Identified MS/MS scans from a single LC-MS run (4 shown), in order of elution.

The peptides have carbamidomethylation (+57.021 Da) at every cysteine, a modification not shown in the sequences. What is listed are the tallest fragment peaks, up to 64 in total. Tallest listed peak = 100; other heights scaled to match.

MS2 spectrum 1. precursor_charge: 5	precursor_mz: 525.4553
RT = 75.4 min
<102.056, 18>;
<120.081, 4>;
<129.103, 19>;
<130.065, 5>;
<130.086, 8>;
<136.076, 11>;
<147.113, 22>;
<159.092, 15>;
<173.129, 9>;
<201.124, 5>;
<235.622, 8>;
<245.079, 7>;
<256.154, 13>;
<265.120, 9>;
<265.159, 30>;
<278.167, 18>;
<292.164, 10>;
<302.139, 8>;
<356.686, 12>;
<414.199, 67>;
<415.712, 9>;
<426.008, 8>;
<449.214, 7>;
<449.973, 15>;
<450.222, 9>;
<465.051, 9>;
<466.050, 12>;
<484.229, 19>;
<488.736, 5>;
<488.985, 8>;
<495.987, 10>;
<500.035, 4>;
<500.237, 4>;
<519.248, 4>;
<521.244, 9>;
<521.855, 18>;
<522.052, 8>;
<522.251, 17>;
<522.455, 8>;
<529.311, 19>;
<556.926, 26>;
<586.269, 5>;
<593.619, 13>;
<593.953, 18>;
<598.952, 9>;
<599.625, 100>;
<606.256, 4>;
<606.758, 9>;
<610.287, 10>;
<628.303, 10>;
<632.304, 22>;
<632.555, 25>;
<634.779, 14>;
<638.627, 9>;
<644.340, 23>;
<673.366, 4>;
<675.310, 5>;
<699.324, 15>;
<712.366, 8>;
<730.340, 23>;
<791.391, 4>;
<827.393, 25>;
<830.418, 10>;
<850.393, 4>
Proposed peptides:
1. PSREIEDPEDRKPEDWDERPK 99%
Modifications: none
Mass error: +3.5 ppm
Protein: Calnexin (CANX, P27824)
Annotation: y14+++ (599.625); b7++ (414.199); y4++ (265.159); b7 (827.393); y5 (644.340); y1 (147.113); y1-H2O (129.103); y4 (529.311); parent-H2O^5 (521.855); E immonium (102.056); parent-NH3^5 isotope (522.251); W immonium (159.092); y4-H2O++ (256.154); b6++ (356.686); y6 (830.418); b5++ (292.164); y6++ (415.712); b4++ (235.622); y1-NH3 (130.086); parent-NH3^5 (522.052); parent-NH3^5 2nd isotope (522.455); b6 (712.366); ED internal (245.079); y9++ (586.269)

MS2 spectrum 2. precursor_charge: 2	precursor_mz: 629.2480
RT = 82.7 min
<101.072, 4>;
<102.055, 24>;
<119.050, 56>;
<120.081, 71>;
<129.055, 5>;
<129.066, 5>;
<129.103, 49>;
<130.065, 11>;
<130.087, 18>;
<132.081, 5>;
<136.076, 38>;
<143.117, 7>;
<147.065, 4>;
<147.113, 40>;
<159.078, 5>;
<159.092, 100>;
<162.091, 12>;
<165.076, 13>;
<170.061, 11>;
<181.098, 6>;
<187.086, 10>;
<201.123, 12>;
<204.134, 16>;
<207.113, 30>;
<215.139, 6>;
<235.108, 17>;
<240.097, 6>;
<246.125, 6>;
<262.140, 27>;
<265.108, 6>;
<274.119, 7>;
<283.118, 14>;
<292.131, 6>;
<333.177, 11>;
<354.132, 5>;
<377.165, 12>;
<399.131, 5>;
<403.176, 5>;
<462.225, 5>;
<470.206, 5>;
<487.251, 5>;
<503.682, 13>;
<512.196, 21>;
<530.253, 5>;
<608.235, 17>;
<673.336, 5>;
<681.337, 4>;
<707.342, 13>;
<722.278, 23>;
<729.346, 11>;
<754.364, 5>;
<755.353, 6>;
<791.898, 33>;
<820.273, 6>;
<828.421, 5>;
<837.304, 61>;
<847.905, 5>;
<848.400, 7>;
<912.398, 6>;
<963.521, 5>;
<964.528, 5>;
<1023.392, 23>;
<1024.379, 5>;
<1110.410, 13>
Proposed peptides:
1. FSWDNCDEGK 99%
Modifications: only the fixed ones
Mass error: +3.7 ppm
Protein: Ganglioside GM2 activator (GM2A, P17900)
Annotation: W immonium (159.092); F immonium (120.081); y7 (837.304); y1-H2O (129.103); y1 (147.113); a2 (207.113); E immonium (102.055); y6 (722.278); y8 (1023.392); y8++ (512.196); y1-NH3 (130.087); y5 (608.235); b2 (235.108); y2 (204.134); y9 (1110.410); y8-NH3++ (503.682); y3 (333.177); SW internal (274.119); y7-NH3 (820.273); SW-CO internal (246.125); b3-H2O (403.176)

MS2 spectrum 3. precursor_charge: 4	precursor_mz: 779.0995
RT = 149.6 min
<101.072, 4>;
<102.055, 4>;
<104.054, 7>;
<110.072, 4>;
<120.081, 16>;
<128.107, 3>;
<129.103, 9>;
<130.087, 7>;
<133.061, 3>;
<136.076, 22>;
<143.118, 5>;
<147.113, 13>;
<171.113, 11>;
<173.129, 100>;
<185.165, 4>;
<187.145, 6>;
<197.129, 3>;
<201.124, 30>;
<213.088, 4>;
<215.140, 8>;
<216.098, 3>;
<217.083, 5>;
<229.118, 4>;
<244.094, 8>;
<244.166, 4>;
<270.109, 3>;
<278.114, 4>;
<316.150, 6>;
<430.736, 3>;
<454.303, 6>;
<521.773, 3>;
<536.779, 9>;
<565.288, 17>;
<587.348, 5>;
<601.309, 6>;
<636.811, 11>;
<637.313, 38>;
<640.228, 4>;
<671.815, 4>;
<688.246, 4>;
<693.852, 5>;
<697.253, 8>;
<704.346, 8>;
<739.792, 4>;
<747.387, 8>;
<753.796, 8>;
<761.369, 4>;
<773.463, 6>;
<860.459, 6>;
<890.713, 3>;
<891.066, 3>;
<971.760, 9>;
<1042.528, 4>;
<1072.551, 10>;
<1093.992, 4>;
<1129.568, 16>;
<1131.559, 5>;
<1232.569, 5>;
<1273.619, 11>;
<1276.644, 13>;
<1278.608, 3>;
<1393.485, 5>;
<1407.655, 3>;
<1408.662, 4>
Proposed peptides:
1. SLDQTDMHGDSEYNIMFGPDICGPGTKK 90%
Modifications: only the fixed ones
Mass error: +3.6 ppm
Protein: Calreticulin (CALR, P27797)
Annotation: a2 (173.129); b2 (201.124); Y immonium (136.076); y11++ (565.288); y11 (1129.568); F immonium (120.081); y1 (147.113); y12 (1276.644); y10 (1072.551); y26+++ (971.760); y1-H2O (129.103); y10++ (536.779); y13++ (704.346); y7 (747.387); DQ internal (244.094); M immonium (104.054); y1-NH3 (130.087); b3 (316.150); y8 (860.459); y6 (587.348); TD internal (217.083); LD internal (229.118); E immonium (102.055); PD internal (213.088); y13 isotope (1408.662); H immonium (110.072); YN internal (278.114); Q immonium (101.072); y13 (1407.655); y8++ (430.736); y24+++ (890.713); GPD internal (270.109); DQ-CO internal (216.098)

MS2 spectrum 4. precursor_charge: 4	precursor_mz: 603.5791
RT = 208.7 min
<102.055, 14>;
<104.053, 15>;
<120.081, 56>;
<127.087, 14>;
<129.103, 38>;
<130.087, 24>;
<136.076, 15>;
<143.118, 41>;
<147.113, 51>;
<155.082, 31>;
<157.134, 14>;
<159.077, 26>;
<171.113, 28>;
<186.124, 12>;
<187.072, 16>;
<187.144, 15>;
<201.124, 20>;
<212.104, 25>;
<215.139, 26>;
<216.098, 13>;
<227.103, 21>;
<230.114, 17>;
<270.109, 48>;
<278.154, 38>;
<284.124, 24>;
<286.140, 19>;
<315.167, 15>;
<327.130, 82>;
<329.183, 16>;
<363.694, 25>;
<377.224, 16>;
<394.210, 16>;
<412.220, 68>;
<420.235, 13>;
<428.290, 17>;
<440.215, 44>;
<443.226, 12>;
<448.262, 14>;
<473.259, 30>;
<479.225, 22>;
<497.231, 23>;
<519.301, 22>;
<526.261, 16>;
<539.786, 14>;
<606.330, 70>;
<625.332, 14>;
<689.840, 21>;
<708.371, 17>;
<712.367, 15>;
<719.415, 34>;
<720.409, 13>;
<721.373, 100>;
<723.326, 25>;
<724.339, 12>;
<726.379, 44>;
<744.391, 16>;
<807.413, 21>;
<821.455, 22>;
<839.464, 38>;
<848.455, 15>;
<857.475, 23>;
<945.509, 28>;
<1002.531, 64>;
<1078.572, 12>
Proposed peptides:
1. TGGVQTVTLIPGDGIGPEISAAVMK 99%
Modifications: none
Mass error: +3.9 ppm
Protein: Isocitrate dehydrogenase [NAD] subunit alpha, mitochondrial (IDH3A, P50213)
Annotation: y15++ (721.373); PGDG internal (327.130); y6 (606.330); y10 (1002.531); y1 (147.113); PGD internal (270.109); b8-H2O (726.379); PGDGI internal (440.215); GI-CO internal (143.118); y1-H2O (129.103); y2 (278.154); b9-H2O (839.464); y7 (719.415); PG internal (155.082); y9++ (473.259); GI internal (171.113); y9 (945.509); TL internal (215.139); b2 (159.077); QT-H2O internal (212.104); GPE internal (284.124); y1-NH3 (130.087); b9 (857.475); y5 (519.301); PE internal (227.103); TV internal (201.124); DGI internal (286.140); QT internal (230.114); b8 (744.391); VQT internal (329.183); b6-H2O (526.261); y3 (377.224); M immonium (104.053); b4 (315.167); TL-CO internal (187.144); y8 (848.455); y15-H2O++ (712.367); PG-CO internal (127.087); E immonium (102.055); b7-H2O (625.332); y4 (448.262); b3 (216.098); b5 (443.226)

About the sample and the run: The biological material was derived from Homo sapiens. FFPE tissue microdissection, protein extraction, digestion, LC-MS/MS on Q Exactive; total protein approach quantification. Experimental condition: material: colorectal tissue, microdissected cells (FFPE); clinical group: adenoma. Fragmented by HCD.